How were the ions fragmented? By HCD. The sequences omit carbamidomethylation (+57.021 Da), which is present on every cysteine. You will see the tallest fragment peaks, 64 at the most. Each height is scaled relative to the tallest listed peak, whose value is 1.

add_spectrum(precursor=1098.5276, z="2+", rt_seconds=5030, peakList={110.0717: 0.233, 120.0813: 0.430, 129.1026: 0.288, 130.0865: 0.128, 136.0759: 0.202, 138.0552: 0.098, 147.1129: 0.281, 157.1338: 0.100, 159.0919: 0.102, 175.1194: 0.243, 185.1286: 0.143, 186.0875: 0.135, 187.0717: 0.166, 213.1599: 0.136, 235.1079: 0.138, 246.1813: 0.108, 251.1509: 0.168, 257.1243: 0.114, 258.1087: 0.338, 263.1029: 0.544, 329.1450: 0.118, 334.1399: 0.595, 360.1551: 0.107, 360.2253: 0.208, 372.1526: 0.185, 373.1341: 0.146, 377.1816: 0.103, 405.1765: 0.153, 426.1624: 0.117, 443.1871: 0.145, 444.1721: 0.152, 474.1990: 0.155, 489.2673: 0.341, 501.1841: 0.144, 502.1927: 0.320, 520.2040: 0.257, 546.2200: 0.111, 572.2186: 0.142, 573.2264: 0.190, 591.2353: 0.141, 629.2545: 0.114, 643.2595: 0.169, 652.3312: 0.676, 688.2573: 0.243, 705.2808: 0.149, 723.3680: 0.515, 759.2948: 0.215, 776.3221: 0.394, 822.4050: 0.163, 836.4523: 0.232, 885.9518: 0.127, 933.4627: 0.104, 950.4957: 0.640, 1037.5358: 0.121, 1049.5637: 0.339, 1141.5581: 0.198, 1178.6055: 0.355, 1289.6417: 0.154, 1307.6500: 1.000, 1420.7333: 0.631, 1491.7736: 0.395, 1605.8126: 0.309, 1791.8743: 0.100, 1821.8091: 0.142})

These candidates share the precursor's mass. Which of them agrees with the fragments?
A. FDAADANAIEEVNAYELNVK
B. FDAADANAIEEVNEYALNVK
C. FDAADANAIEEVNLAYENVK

Answer: C (FDAADANAIEEVNLAYENVK). The b and y ion matches total 19 for A, 19 for B and 22 for C.

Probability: 99%
Annotation:
| m/z | ion |
|---|---|
| 1307.6500 | y11 |
| 652.3312 | y5 |
| 950.4957 | y8 |
| 1420.7333 | y12 |
| 334.1399 | b3 |
| 263.1029 | b2 |
| 723.3680 | y6 |
| 120.0813 | immonium F |
| 1491.7736 | y13 |
| 776.3221 | b8 |
| 1178.6055 | y10 |
| 489.2673 | y4 |
| 1049.5637 | y9 |
| 258.1087 | int(DAA) |
| 502.1927 | b5-H2O |
| 1605.8126 | y14 |
| 129.1026 | y1-H2O |
| 147.1129 | y1 |
| 520.2040 | b5 |
| 688.2573 | b7-NH3 |
| 836.4523 | y7 |
| 759.2948 | b8-NH3 |
| 360.2253 | y3 |
| 136.0759 | immonium Y |
| 573.2264 | b6-H2O |
| 372.1526 | int(ADAN) |
| 187.0717 | int(DA) |
| 1289.6417 | y11-H2O |
| 405.1765 | b4 |
| 705.2808 | b7 |
| 373.1341 | int(DAAD) |
| 185.1286 | int(AI) |
| 591.2353 | b6 |
| 235.1079 | a2 |
| 186.0875 | int(AN) |
| 130.0865 | y1-NH3 |
| 329.1450 | int(AADA) |
| 257.1243 | int(ANA) |
| 246.1813 | y2 |
| 933.4627 | y8-NH3 |
| 377.1816 | a4 |
| 1791.8743 | y16 |
| 157.1338 | int(AI-CO) |